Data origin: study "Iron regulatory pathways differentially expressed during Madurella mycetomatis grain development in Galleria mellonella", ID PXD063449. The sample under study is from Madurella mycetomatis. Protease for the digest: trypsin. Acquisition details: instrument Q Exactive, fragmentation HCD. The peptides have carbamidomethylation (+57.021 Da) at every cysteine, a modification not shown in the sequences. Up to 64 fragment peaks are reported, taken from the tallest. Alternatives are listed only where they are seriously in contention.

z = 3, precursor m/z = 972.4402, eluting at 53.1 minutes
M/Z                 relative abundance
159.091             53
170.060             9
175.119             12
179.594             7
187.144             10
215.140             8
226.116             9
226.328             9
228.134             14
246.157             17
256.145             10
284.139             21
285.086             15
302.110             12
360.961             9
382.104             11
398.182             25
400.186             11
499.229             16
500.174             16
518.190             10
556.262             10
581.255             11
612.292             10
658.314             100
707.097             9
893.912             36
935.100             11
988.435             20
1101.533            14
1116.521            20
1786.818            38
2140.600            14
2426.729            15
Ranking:
1. WDDTITPWNPAGTAGTDKNTDGPEEAR - 90%
PTMs: none; Calculated mass: 2914.3006 Da; Intensity explained: 71%; Precursor neutral mass: 2914.299 Da; Stretches of unproven order: W1-D2, D3-T4, I5-N9, P10-D17, N19-D21, G22-E25
Peak assignments: 175.119 = y1; 246.157 = y2; 658.314 = y6; 988.435 = y9; 1116.521 = y10; 1786.818 = y18; 893.912 = y18++; 302.110 = b2; 518.190 = b4; 500.174 = b4-H2O; 187.144 = int(TI-CO); 215.140 = int(TI); 226.116 = int(PAG); 256.145 = int(PW-CO); 284.139 = int(PW); 398.182 = int(PWN); 499.229 = int(TPWN); 159.091 = imm. W